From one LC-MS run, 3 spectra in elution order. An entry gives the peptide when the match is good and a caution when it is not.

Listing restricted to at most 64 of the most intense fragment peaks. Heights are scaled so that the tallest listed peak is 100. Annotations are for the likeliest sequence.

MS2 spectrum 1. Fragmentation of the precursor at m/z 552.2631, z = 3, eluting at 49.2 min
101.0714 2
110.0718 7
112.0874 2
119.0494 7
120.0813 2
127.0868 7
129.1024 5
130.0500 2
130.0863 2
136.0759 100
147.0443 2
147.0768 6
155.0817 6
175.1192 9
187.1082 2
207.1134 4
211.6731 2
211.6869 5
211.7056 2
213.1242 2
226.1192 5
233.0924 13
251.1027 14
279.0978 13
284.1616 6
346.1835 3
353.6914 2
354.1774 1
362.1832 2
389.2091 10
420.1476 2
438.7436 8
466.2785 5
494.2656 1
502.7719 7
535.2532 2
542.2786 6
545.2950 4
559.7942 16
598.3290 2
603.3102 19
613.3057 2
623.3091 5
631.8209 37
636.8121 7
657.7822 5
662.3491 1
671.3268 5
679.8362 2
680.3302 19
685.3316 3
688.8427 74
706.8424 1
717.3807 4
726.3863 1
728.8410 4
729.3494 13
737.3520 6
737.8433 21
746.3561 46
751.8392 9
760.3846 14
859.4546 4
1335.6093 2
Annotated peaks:
175.1192  y1
346.1835  y3
353.6914  y6²⁺
389.2091  y7²⁺
438.7436  y8²⁺
502.7719  y9²⁺
559.7942  y10²⁺
603.3102  y11²⁺
631.8209  y12²⁺
688.8427  y13²⁺
746.3561  y14²⁺
279.0978  b2
542.2786  y5-NH3
760.3846  y7-NH3
859.4546  y8-NH3
623.3091  y12-NH3²⁺
679.8362  y13-H2O²⁺
680.3302  y13-NH3²⁺
737.3520  y14-H2O²⁺
737.8433  y14-NH3²⁺
251.1027  a2
101.0714  Q immonium
112.0874  R-NH3 immonium
120.0813  F immonium
136.0759  Y immonium
Matches:
  YDNGSNQVAFGRGNR [almost certain, 99%]
Mods: none

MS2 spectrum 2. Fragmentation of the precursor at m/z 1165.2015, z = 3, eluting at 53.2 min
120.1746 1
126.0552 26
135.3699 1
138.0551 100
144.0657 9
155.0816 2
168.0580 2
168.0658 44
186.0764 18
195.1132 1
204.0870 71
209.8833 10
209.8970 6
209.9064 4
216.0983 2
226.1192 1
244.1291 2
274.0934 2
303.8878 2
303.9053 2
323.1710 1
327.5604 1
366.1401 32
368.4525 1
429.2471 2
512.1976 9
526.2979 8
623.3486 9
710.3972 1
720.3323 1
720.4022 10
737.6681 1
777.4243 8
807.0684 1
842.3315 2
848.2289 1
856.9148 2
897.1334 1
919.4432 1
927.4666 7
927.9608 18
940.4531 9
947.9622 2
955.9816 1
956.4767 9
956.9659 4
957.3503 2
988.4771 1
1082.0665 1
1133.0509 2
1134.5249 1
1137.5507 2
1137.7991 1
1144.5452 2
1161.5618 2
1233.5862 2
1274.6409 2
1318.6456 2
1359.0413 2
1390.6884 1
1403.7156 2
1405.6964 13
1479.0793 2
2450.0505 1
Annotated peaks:
429.2471  y4
526.2979  y5
623.3486  y6
720.4022  y7
777.4243  y8
1403.7156  y14
927.4666  y18²⁺
955.9816  y19²⁺
216.0983  b2
927.9608  y18²⁺ isotope
956.4767  y19²⁺ isotope
Matches:
  SQPSAGDGNQDDGPQQGPPQQGGQQQQGPPPPQGK selected as M+1 [about even, 45%]
  SQPSAGDGNQDDGPQQGPPQQ[+0.9840]GGQQQQGPPPPQGK [less likely, 10%]
  SQPSAGDGNQDDGPQQGPPQ[+0.9840]QGGQQQQGPPPPQGK [less likely, 10%]
  SQPSAGDGNQDDGPQQ[+0.9840]GPPQQGGQQQQGPPPPQGK [less likely, 10%]

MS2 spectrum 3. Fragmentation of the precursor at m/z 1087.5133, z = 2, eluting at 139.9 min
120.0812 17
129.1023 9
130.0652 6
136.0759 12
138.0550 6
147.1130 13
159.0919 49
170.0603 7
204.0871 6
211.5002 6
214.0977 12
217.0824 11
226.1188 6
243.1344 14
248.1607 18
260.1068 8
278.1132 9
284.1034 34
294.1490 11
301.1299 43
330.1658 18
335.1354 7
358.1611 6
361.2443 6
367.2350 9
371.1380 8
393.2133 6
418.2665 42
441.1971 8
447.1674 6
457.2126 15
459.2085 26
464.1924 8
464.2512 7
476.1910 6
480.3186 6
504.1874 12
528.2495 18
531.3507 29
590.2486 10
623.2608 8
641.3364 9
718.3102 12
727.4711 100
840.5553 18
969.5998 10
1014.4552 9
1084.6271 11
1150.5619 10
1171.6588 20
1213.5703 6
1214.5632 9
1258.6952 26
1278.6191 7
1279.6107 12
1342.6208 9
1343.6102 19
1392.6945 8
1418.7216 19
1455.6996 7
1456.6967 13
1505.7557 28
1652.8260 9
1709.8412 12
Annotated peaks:
147.1130  y1
248.1607  y2
361.2443  y3
418.2665  y4
531.3507  y5
727.4711  y7
840.5553  y8
969.5998  y9
1084.6271  y10
1171.6588  y11
1258.6952  y12
1418.7216  y13
1505.7557  y14
1652.8260  y15
1709.8412  y16
301.1299  b2
464.1924  b3
129.1023  y1-H2O
284.1034  b2-NH3
447.1674  b3-NH3
504.1874  b4-NH3
243.1344  internal-EL
278.1132  internal-NY
335.1354  internal-NYG
358.1611  internal-DEL
367.2350  internal-PVLG
480.3186  internal-PVLGL
120.0812  F immonium
136.0759  Y immonium
159.0919  W immonium
Matches:
  WNYGFSC[+57.0215]SSDELPVLGLTK selected as M+1 [highly likely, 90%]
Mods: carbamidomethylation on C7
Source protein: Galectin-3-binding protein (LGALS3BP, Q08380)
Protein positions: 490-508

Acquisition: Organism: Homo sapiens. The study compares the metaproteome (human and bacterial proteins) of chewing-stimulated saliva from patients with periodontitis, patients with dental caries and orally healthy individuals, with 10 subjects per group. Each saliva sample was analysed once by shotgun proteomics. Sample details: material: stimulated saliva; extract: LysC and trypsin digest; method: nano-LC C18 reversed phase, Q Exactive HF, top12 DDA HCD. The fragments were produced by HCD.